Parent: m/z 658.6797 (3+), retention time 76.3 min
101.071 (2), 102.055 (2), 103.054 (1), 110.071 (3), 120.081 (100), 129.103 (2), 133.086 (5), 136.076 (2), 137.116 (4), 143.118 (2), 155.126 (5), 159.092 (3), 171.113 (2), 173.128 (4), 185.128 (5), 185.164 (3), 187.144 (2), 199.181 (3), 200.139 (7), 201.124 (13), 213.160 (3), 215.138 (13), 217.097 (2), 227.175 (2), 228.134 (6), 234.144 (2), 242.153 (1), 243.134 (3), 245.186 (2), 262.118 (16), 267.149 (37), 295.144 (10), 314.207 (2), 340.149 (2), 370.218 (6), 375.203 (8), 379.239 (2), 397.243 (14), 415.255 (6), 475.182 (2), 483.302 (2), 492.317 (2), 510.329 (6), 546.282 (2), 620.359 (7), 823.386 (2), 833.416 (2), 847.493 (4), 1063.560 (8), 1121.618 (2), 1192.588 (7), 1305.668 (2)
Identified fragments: y1 (155.126), y3 (370.218), y4 (483.302), y4++ (242.153), y5 (620.359), y7 (847.493), y9 (1063.560), y10 (1192.588), y11 (1305.668), b2 (295.144), y1-H2O (137.116), a2 (267.149), int LS-CO (173.128), int LI-CO (199.181), int NL-CO (200.139), int LS (201.124), int IE-CO (215.138), int LI (227.175), int NL (228.134), int IE (243.134), int FN (262.118), int FNL (375.203), Imm-Q (101.071), Imm-E (102.055), Imm-H (110.071), Imm-F (120.081)
Rank 1: FFFNLIESEVQHLSQK[+8.0142]
Reliability: 0.99
Monoisotopic mass: 1973.0138 Da | Precursor mass error: +1.8 ppm | Intensity explained: 78% | Bonds covered: 9 of 15 | Order not fixed by the main ion series: F3-L5, S8-E9, V10-Q11, S14-Q15

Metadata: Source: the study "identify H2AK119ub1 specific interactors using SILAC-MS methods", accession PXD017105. This sample is of Homo sapiens origin. SILAC-labelled 293T nuclear extract; pull-down with biotinylated H2A or H2AK119ub1 mononucleosomes on streptavidin beads; light and heavy eluates combined, in-gel digested; nano-LC-MS/MS on Easy nLC 1000 with Q Exactive. Experimental condition: strain: HEK293T; material: nuclear extract pull-down; extract: mononucleosome pull-down, in-gel digest; bait: H2AK119ub1 mononucleosome and unmodified H2A mononucleosome mixed. The protein sample was treated with trypsin for digestion. Acquisition details: instrument Q Exactive, fragmentation HCD.